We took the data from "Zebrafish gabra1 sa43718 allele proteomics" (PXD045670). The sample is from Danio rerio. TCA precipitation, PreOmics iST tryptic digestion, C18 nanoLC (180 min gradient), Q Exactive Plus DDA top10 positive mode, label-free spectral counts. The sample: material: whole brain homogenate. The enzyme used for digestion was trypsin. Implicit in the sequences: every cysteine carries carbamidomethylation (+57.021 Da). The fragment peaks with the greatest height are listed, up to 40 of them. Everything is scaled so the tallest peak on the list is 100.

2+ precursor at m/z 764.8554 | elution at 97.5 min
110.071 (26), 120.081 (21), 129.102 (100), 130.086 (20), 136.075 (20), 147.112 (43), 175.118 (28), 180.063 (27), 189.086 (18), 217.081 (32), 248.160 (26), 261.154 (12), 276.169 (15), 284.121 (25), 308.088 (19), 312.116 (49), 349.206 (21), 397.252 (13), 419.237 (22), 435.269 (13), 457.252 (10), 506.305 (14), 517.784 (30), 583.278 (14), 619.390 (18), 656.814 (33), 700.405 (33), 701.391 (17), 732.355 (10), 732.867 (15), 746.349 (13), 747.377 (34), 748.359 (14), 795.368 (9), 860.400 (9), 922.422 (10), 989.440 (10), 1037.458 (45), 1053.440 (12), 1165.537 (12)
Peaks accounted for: y1 +K = 147.11 | y2 +T = 248.16 | y3 +T = 349.21 | y8 = 922.42 | y9 +D = 1037.46 | y10 +K = 1165.54 | y10(2+) = 583.28 | y11(2+) +F = 656.81 | b2 +SE = 217.08 | y1-H2O = 129.10 | y1-NH3 = 130.09 | a2 = 189.09 | immonium F = 120.08
Peptide: SEFKDDEETVTTK (0.99)
Molecular formula: C64H101N15O28
Calculated monoisotopic mass: 1527.6940 Da
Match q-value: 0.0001
From protein: Clathrin interactor 1a (clint1a, Q6DRL7)
Position in protein: 251-263